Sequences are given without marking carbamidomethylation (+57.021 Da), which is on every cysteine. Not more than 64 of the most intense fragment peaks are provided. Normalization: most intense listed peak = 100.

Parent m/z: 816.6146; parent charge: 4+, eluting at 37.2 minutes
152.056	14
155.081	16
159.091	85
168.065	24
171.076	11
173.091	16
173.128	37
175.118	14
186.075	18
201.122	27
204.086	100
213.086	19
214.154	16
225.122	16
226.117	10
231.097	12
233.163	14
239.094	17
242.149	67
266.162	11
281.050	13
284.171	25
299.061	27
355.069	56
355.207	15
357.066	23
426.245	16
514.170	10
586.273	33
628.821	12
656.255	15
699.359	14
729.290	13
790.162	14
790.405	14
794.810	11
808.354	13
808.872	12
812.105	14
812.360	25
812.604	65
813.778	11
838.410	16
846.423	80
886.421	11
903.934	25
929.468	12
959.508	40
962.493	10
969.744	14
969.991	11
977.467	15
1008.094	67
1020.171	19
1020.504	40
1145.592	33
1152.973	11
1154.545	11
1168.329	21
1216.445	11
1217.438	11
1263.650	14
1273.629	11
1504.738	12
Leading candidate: LQSECHPDTCTQMTATEQWIFLCAAHK
Estimated probability: 0.90
Other contenders: none close
PTMs: only the fixed ones; Precursor mass error: -0.3 ppm; Explained intensity: 54%; Bond coverage: 12 of 26; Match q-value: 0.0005; Observed mass: 3262.429 Da; Residues whose order the peaks leave open: L1-Q2, S3-Q12, T14-E17, H26-K27
Peaks accounted for: 155.081 -> int(TA-H2O) | 159.091 -> immonium W | 173.091 -> int(TA) | 213.086 -> int(PD) | 214.154 -> a(2) | 225.122 -> b(2)-NH3 | 231.097 -> int(TE) | 242.149 -> b(2) | 266.162 -> y(2)-H2O | 284.171 -> y(2) | 355.207 -> y(3) | 426.245 -> y(4) | 514.170 -> int(SECH) | 586.273 -> y(5) | 628.821 -> y(10)-NH3²⁺ | 656.255 -> b(11)-H2O²⁺ | 699.359 -> y(6) | 729.290 -> b(12)²⁺ | 794.810 -> b(13)²⁺ | 812.105 -> p-H2O⁴⁺ | 812.360 -> p-NH3⁴⁺ | 812.604 -> p-NH3⁴⁺ iso1 | 838.410 -> y(14)²⁺ | 846.423 -> y(7) | 903.934 -> y(15)²⁺ | 959.508 -> y(8) | 1008.094 -> y(25)³⁺ | 1145.592 -> y(9) | 1152.973 -> b(19)²⁺ | 1273.629 -> y(10)

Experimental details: Proteins were proteolysed with trypsin. The peptide ions were fragmented by HCD.